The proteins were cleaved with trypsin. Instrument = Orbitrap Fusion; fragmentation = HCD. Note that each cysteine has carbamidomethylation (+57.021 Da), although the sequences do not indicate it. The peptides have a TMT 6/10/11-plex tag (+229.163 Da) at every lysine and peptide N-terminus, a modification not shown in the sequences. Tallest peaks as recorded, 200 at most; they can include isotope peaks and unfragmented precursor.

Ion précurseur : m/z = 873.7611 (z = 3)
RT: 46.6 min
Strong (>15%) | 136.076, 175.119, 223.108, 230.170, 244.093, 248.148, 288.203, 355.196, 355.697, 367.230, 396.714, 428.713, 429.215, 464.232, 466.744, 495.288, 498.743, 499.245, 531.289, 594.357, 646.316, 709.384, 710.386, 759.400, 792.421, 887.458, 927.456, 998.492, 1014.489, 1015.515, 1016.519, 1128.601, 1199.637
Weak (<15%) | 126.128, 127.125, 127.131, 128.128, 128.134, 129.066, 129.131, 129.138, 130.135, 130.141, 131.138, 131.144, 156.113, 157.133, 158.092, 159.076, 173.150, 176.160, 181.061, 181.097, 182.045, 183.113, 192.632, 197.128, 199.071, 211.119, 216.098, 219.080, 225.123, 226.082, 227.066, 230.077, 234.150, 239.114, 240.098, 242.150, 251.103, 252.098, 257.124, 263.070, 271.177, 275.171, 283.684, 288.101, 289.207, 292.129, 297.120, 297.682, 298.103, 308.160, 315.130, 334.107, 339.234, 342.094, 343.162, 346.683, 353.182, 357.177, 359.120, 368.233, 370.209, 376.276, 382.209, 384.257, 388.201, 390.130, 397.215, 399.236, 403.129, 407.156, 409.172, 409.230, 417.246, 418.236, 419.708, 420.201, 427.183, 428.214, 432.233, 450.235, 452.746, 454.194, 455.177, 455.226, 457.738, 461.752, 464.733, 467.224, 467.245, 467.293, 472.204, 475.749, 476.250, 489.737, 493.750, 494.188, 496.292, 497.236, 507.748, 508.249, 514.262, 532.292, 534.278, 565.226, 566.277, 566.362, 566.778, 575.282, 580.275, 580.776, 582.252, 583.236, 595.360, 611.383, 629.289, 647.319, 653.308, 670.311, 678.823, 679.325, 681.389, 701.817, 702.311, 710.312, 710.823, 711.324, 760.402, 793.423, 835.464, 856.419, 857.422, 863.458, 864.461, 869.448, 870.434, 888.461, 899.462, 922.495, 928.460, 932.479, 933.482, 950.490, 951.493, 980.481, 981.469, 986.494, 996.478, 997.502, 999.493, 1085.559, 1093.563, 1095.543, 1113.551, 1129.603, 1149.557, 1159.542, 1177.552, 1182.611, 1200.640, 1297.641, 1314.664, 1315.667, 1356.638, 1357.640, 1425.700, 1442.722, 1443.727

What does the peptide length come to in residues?
A total of 20 residues.

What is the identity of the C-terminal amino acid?
The residue is arginine (R).

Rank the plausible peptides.
HQVDM[Oxidation]ASYQDAIQQLDNELR, probability 99%

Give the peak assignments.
[(126.128, "reporter"), (127.125, "reporter"), (127.131, "reporter"), (128.128, "reporter"), (128.134, "reporter"), (129.131, "reporter"), (129.138, "reporter"), (130.135, "reporter"), (130.141, "reporter"), (131.138, "reporter"), (131.144, "reporter"), (136.076, "Y immonium"), (158.092, "y1-NH3"), (159.076, "int AS"), (175.119, "y1"), (216.098, "int QD-CO"), (219.080, "int M[Oxidation]A"), (223.108, "int SY-CO"), (230.077, "int DN"), (230.170, "whole tag"), (242.150, "int IQ"), (244.093, "int QD"), (248.148, "b2^2"), (251.103, "int SY"), (257.124, "int QQ"), (263.070, "int DM[Oxidation]"), (271.177, "y2-NH3"), (288.203, "y2"), (289.207, "y2+i"), (292.129, "int YQ"), (297.682, "b3^2"), (315.130, "int QDA"), (334.107, "int DM[Oxidation]A"), (339.234, "a1"), (343.162, "int QVD"), (346.683, "b4-NH3^2"), (355.196, "b4^2"), (355.697, "b4^2+i"), (357.177, "int QLD"), (359.120, "int DNE"), (367.230, "b1"), (368.233, "b1+i"), (370.209, "int IQQ"), (399.236, "y3-H2O"), (407.156, "int YQD"), (417.246, "y3"), (419.708, "b5-H2O^2"), (420.201, "b5-NH3^2"), (428.214, "int QDAI"), (428.713, "b5^2"), (429.215, "b5^2+i"), (455.226, "b6-H2O^2"), (464.232, "b6^2"), (464.733, "b6^2+i"), (467.293, "a2"), (472.204, "int LDNE"), (494.188, "int SYQD"), (495.288, "b2"), (496.292, "b2+i"), (498.743, "b7-H2O^2"), (499.245, "b7-H2O^2+i"), (507.748, "b7^2"), (508.249, "b7^2+i"), (514.262, "y4-NH3"), (531.289, "y4"), (532.292, "y4+i"), (566.362, "a3"), (580.275, "b8-H2O^2"), (580.776, "b8-H2O^2+i"), (594.357, "b3"), (595.360, "b3+i"), (629.289, "y5-NH3"), (646.316, "y5"), (647.319, "y5+i"), (653.308, "b9^2"), (681.389, "a4"), (701.817, "b10-H2O^2"), (709.384, "b4"), (710.386, "b4+i"), (710.823, "b10^2"), (711.324, "b10^2+i"), (759.400, "y6"), (760.402, "y6+i"), (792.421, "b5-CH4SO"), (793.423, "b5-CH4SO+i"), (856.419, "b5"), (857.422, "b5+i"), (863.458, "b6-CH4SO"), (864.461, "b6-CH4SO+i"), (869.448, "y7-H2O"), (870.434, "y7-NH3"), (887.458, "y7"), (888.461, "y7+i"), (899.462, "a6"), (927.456, "b6"), (928.460, "b6+i"), (950.490, "b7-CH4SO"), (951.493, "b7-CH4SO+i"), (986.494, "a7"), (996.478, "b7-H2O"), (997.502, "y8-H2O"), (998.492, "y8-NH3"), (999.493, "y8-NH3+i"), (1014.489, "b7"), (1015.515, "y8"), (1016.519, "y8+i"), (1113.551, "b8-CH4SO"), (1128.601, "y9"), (1129.603, "y9+i"), (1149.557, "a8"), (1159.542, "b8-H2O"), (1177.552, "b8"), (1182.611, "y10-NH3"), (1199.637, "y10"), (1200.640, "y10+i"), (1297.641, "y11-NH3"), (1314.664, "y11"), (1315.667, "y11+i"), (1356.638, "b10-CH4SO"), (1357.640, "b10-CH4SO+i"), (1425.700, "y12-NH3"), (1442.722, "y12"), (1443.727, "y12+i")]

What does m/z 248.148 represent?
m/z: 248.148 | Ion: b2^2 | Description: the first 2 residues (HQ), charge 2+